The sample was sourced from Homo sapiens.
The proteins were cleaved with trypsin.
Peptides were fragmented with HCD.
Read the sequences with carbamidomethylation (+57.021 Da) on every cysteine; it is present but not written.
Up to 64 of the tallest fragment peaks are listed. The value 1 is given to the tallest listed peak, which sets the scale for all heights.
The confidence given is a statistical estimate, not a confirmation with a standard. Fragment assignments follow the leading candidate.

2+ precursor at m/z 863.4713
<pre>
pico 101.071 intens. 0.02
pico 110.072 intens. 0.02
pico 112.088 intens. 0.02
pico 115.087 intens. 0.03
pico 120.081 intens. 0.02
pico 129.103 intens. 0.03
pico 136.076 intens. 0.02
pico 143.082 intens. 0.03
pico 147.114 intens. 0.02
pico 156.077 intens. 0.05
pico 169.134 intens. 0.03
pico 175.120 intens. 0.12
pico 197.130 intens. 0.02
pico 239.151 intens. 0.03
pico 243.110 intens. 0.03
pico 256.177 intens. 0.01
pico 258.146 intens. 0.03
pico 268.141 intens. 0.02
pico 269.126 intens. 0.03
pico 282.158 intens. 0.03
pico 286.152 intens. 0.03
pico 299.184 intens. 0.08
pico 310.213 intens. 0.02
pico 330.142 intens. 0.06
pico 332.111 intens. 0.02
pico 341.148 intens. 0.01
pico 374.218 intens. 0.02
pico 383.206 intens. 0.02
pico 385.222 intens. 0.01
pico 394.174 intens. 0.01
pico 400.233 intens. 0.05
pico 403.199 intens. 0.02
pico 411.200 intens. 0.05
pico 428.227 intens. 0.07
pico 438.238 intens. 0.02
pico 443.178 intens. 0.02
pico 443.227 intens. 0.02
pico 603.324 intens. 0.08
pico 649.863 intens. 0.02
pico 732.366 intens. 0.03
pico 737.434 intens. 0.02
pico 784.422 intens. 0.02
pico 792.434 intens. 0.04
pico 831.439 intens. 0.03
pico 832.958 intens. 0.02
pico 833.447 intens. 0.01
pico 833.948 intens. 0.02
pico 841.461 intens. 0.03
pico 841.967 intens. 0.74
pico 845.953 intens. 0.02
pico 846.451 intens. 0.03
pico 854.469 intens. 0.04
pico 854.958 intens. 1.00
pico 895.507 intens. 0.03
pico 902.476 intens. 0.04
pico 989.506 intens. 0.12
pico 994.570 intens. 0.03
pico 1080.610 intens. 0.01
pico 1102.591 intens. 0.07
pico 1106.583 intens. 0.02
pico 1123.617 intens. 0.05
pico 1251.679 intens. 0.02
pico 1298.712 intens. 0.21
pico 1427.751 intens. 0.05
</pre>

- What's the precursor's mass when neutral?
  It is 1724.928 Da, since (m/z − 1.00728) × 2 gives that value.

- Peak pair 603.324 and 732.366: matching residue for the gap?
  Gap 129.042: glutamate (E), residue mass 129.043.

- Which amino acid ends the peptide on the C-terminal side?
  R (arginine).

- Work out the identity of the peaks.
  immonium Q (101.07) | immonium R-NH3 (112.09) | a1 (115.09) | b1 (143.08) | int PV-CO (169.13) | y1 (175.12) | int PV (197.13) | int SAV (258.15) | b2-NH3 (282.16) | y2-NH3 (286.15) | b2 (299.18) | int PVI (310.21) | y3 (374.22) | int REP (383.21) | a3 (400.23) | b3-NH3 (411.20) | b3 (428.23) | y8-NH3++ (443.23) | y5 (603.32) | y12++ (649.86) | y6 (732.37) | b6 (737.43) | y14++ (792.43) | y7 (831.44) | p-H2O++ (854.47) | p-NH3++ (854.96) | b8 (895.51) | y8 (902.48) | y9 (989.51) | b9 (994.57) | y10 (1102.59) | b10-NH3 (1106.58) | b10 (1123.62) | b11 (1251.68) | y12 (1298.71) | y13 (1427.75)

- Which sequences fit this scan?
  (carb)-VREPVISAVEQTAQR, 99%

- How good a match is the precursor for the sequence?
  Calculated m/z 863.4657 implies an error of +6.4 ppm.

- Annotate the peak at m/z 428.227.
  Ion: b3. m/z: 428.227. Corresponds to the first 3 residues (VRE), charge 1+.